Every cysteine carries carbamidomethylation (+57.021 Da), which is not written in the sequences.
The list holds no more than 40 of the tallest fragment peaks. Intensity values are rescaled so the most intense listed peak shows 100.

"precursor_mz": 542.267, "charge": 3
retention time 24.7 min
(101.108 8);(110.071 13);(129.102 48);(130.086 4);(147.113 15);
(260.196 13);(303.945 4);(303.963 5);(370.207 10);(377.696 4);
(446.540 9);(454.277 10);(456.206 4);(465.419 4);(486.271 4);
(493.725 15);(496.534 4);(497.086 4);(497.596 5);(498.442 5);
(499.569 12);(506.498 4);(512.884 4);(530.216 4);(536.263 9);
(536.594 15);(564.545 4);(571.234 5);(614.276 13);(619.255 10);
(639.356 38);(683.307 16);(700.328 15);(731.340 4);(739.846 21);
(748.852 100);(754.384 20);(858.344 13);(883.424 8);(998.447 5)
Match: KPGSKEDEN(deam)GQGHLK (prob. 99%)
Modifications: deamidation on N9; Elemental formula: C67H109N21O26; Theoretical neutral mass: 1623.7853 Da; Cleavages seen: 10 of 14; Organism: Mus musculus; Observed mass: 1623.779 Da
Peak annotations:
y14^2: 748.852
y1-H2O: 129.102
y6: 639.356
b14^2: 739.846
y7: 754.384
b13^2: 683.307
precursor-NH3^3: 536.594
y1: 147.113
b9^2: 493.725
y13^2: 700.328
imm(H): 110.071
y2: 260.196
internal-PGSKED: 614.276
y14^3: 499.569
b4: 370.207
y4: 454.277
precursor-H2O^3: 536.263
y8: 883.424
a1: 101.108
y9: 998.447
y1-NH3: 130.086
b14-NH3^2: 731.340
y7^2: 377.696

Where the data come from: The biological material was derived from Mus musculus. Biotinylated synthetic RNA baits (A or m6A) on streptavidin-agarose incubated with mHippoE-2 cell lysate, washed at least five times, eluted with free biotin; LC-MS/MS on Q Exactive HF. Recorded for this sample: strain: mHippoE-2; material: hippocampal cell line lysate; extract: RNA pulldown, streptavidin-agarose, biotin elution. The peptides come from proteins digested with trypsin. The instrument was Q Exactive HF.